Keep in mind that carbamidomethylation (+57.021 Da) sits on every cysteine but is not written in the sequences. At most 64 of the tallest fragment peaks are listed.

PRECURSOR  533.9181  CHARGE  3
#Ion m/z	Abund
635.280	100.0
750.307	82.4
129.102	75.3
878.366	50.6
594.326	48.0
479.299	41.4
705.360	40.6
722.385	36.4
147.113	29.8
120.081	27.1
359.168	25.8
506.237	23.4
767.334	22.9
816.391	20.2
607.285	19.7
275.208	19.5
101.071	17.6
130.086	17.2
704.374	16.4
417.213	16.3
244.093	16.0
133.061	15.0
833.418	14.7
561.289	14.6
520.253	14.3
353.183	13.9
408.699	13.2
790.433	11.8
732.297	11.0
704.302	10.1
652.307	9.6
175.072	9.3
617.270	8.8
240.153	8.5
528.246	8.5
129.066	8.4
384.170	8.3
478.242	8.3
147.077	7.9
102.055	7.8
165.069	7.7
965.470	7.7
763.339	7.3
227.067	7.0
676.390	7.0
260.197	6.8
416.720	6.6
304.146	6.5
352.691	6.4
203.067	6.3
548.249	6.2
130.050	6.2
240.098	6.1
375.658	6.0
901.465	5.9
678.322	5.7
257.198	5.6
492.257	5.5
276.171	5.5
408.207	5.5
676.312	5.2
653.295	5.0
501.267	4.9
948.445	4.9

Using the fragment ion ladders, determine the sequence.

Neutral mass 1598.732 Da (precursor m/z 533.9181, 3+).

y series | from C-terminus | start H2O + H+ (19.018):
y1 147.113: +128.095 = K
y2 275.208: +128.095 = K
y4 479.299: +204.091 = a gap that may be F + G (this step gives no order)
y5 594.326: +115.027 = D
y6 722.385: +128.059 = Q
y8 965.470: +243.085 = a gap that may be D + Q, or E + N, or G + W (this step gives no order)
Mass difference, last y ion to MH+: 634.27 = a gap of unknown composition

b ladder, read from the N-terminal end, beginning with a proton (1.007):
b2 203.067: +202.060 = a gap that may be A + M, or D + S (this step gives no order)
b3 359.168: +156.101 = R
b4 506.237: +147.069 = F
b5 635.280: +129.043 = E
b6 750.307: +115.027 = tentatively D
b7 878.366: +128.059 = Q

These singly charged ions give only part of the sequence: [202.060 Da]RFE[115.027 Da]QQD[204.091 Da]KK.

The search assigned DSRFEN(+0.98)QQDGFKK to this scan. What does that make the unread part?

202.060 Da is DS, whose residues add up to 202.059.
115.027 Da is N(+0.98), whose residues add up to 115.027.
204.091 Da is GF, whose residues add up to 204.090.
Peptide mass: 1598.732 Da (calculated).

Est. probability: 99%
Assigned peaks: 101.07 [imm(Q)], 102.06 [imm(E)], 120.08 [imm(F)], 129.10 [y1-H2O+], 130.09 [y1-NH3+], 147.11 [y1+], 175.07 [a2+], 203.07 [b2+], 240.15 [y4++], 244.09 [int. N(+0.98)Q], 257.20 [y2-H2O+], 275.21 [y2+], 276.17 [int. FK], 352.69 [y6-H2O++], 353.18 [y6-NH3++], 359.17 [b3+], 375.66 [b6++], 416.72 [y7-H2O++], 417.21 [y7-NH3++], 478.24 [a4+], 479.30 [y4+], 506.24 [b4+], 520.25 [int. SRFE], 528.25 [parent-NH3+++], 548.25 [int. RFEN(+0.98)], 594.33 [y5+], 607.29 [a5+], 617.27 [b5-H2O+], 635.28 [b5+], 704.37 [y6-H2O+], 705.36 [y6-NH3+], 722.39 [y6+], 732.30 [b6-H2O+], 750.31 [b6+], 833.42 [y7-NH3+], 878.37 [b7+], 948.45 [y8-NH3+], 965.47 [y8+]